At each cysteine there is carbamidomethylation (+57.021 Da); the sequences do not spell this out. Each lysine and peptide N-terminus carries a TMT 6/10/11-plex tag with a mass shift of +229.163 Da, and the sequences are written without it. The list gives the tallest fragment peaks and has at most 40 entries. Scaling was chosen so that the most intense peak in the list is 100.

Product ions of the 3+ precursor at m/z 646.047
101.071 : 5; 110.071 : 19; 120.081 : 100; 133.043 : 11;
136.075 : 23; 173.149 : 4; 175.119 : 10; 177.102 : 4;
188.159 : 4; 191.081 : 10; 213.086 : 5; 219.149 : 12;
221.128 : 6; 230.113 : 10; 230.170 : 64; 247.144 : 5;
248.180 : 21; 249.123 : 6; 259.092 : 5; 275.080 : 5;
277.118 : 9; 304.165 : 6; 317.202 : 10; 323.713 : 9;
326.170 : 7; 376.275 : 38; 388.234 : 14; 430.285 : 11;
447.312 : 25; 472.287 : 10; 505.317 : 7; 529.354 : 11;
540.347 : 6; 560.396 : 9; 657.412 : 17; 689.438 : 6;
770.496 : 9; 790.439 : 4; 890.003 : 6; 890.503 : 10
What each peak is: 376.28 is y1+ +K | 323.71 is y3++ +NR | 388.23 is y4++ +E | 317.20 is b1+ +S | 430.29 is b2+ +I | 529.35 is b3+ +V | 657.41 is b4+ +Q | 770.50 is b5+ +I | 101.07 is imm. Q | 136.08 is imm. Y | 230.17 is intact tag
Putative IDs: {"SIVQIIYDENRK": "good", "SLVQIIYDENRK": "speculative"}
Mods: only the fixed ones
Formula: C81[13C]8H148N20[15N]2O25
Calculated monoisotopic mass: 1935.1195 Da
Intensity explained: 38%
Cleavages seen: 8 of 11

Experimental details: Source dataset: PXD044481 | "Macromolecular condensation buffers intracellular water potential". Sample organism: Mus musculus. Primary mouse lung fibroblasts were adapted for two weeks to different temperatures and medium osmolarities to study proteome and phosphoproteome adaptation to changes in water potential. Ten samples (five conditions in duplicate) were TMT-labelled, pooled and fractionated. Sample details: material: primary lung fibroblasts; tmt channels: control, hypoosmotic, hyperosmotic, low temperature, high temperature (duplicates) mixed in one run. Digestion protease: trypsin. Instrument = Q Exactive; fragmentation = HCD.